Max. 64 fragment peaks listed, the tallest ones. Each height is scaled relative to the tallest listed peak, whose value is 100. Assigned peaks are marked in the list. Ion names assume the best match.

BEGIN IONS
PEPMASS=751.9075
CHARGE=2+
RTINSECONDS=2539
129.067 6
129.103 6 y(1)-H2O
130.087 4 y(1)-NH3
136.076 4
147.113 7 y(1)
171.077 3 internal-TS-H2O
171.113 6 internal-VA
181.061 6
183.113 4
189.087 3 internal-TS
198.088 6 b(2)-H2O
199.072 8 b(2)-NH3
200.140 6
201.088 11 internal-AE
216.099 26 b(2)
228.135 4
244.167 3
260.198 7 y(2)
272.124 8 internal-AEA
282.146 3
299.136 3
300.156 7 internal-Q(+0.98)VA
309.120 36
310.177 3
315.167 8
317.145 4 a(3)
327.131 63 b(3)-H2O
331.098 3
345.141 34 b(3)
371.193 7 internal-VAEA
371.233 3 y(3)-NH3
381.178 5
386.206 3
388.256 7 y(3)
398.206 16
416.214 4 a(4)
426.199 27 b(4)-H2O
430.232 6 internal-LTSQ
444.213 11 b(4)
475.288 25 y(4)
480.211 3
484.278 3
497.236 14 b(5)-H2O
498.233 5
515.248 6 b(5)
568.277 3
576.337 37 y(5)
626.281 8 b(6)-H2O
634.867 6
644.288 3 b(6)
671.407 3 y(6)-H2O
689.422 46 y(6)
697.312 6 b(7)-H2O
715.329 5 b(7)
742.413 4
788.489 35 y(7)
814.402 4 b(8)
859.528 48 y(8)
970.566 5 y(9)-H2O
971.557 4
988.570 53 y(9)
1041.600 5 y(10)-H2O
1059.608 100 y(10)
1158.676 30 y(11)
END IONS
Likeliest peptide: QSQ(+0.98)VAEAVLTSQLK (prob. 0.65); or Q(+0.98)SQVAEAVLTSQLK (prob. 0.35)

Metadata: Biological source: Homo sapiens. Fragmented using HCD.